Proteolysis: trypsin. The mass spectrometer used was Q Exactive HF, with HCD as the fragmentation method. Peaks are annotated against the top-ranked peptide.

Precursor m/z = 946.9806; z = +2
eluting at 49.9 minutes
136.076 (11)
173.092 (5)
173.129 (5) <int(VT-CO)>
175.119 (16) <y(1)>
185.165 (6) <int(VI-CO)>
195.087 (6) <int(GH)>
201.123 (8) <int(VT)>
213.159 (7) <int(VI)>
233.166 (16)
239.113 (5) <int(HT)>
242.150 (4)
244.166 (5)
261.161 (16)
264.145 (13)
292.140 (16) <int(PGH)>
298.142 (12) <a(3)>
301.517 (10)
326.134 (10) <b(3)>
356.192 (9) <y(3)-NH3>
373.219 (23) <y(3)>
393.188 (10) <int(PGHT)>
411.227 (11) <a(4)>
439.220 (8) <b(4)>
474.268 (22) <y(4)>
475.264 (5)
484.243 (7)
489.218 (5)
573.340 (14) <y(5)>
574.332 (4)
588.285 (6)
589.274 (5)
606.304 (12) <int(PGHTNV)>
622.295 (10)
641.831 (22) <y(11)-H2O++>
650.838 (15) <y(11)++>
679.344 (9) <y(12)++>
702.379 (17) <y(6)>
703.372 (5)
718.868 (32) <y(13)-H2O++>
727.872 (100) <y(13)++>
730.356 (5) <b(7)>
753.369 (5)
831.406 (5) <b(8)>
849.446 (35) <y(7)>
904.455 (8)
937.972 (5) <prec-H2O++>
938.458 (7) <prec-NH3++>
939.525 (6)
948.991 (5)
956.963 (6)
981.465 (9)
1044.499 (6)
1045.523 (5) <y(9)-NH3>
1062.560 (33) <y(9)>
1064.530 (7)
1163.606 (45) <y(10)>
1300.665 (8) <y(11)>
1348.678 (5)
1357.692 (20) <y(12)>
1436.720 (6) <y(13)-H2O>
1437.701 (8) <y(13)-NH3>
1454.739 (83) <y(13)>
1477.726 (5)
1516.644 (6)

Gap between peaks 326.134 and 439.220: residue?
The gap equals 113.086 and corresponds to leucine or isoleucine (L/I), which has a residue mass of 113.084.

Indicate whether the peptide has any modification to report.
Yes, the peptide is modified: cyclisation to pyroglutamate on the N-terminus.

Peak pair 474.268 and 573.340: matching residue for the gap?
Observed 99.072, residue mass 99.068, matched to valine (V).

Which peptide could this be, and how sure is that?
[-17.0265]-QDVIPGHTNVFEVTPTR (0.99)

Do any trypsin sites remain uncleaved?
It has none.

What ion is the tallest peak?
m/z 727.872 is due to y(13)++, that is, the last 13 residues (PGHTNVFEVTPTR), charge 2+.

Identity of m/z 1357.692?
You are looking at y(12) at m/z 1357.692, which corresponds to the last 12 residues (GHTNVFEVTPTR), charge 1+.

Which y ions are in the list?
y1, y3, y4, y5, y6, y7, y9, y10, y11, y12 and y13.